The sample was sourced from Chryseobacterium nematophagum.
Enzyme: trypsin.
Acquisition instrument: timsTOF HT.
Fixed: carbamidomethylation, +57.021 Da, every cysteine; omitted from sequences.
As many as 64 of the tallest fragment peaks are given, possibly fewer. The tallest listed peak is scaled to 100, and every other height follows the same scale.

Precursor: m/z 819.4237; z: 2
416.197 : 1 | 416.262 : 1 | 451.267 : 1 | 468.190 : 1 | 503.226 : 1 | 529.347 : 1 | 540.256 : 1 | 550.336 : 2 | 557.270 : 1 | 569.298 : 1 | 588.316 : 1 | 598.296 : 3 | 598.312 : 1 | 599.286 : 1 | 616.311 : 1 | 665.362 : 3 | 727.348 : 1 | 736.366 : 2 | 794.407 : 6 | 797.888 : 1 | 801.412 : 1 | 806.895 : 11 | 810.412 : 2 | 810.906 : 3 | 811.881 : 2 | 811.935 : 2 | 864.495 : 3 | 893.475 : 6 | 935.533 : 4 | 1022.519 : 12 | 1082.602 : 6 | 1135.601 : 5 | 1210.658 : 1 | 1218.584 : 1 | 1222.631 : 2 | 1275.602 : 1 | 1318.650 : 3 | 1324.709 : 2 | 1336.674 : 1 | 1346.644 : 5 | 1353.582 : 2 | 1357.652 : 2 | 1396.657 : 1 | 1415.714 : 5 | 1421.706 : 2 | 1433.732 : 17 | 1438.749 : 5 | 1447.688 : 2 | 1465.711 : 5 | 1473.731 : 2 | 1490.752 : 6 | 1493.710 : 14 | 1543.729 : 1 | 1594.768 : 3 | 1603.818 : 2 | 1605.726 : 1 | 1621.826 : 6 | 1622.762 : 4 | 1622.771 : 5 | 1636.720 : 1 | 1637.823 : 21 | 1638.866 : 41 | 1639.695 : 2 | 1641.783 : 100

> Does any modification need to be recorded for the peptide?
None to report.

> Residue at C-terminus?
R, that is, arginine.

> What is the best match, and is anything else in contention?
  FGPNSIEVEDVYLR, 90%

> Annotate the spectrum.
{"451.267": "y3", "550.336": "y4", "665.362": "y5", "794.407": "y6", "893.475": "y7", "1022.519": "y8", "1135.601": "y9", "1222.631": "y10", "1336.674": "y11", "1433.732": "y12", "1490.752": "y13", "416.197": "b4", "503.226": "b5", "616.311": "b6", "1415.714": "y12-H2O", "1473.731": "y13-NH3", "598.296": "b6-H2O", "599.286": "b6-NH3", "727.348": "b7-H2O", "588.316": "a6", "810.412": "p-H2O++", "810.906": "p-NH3++", "1637.823": "p"}
Probably co-isolated: SLNNQFASFIDKVR (2+), giving b5 557.270, y7 864.495, y8 935.533, y9 1082.602, y10 1210.658, y11 1324.709, y12 1438.749